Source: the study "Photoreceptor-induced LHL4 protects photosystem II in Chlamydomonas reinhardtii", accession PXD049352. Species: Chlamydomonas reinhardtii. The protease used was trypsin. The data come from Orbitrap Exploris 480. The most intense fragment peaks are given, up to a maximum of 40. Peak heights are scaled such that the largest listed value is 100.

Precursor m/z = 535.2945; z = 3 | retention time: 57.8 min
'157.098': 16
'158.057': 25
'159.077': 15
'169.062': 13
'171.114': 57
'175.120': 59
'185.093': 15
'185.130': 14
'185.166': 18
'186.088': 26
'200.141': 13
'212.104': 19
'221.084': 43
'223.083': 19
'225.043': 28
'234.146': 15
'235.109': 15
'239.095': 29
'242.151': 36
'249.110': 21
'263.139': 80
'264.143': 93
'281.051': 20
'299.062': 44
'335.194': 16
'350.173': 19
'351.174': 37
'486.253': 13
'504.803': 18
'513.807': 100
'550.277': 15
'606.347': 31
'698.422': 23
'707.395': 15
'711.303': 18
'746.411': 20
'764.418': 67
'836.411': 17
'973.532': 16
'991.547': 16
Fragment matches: 764.418 = y_8, 171.114 = b_2, 242.151 = b_3, 606.347 = y_6, 186.088 = internal AGG, 746.411 = y_8-H2O, 991.547 = y_11, 973.532 = y_11-H2O, 335.194 = y_3, 707.395 = y_7, 234.146 = y_2
Suggested sequence: GLAAAGTAGGLGTASLTSK
Match probability: 90%
Theoretical neutral mass: 1602.8577 Da | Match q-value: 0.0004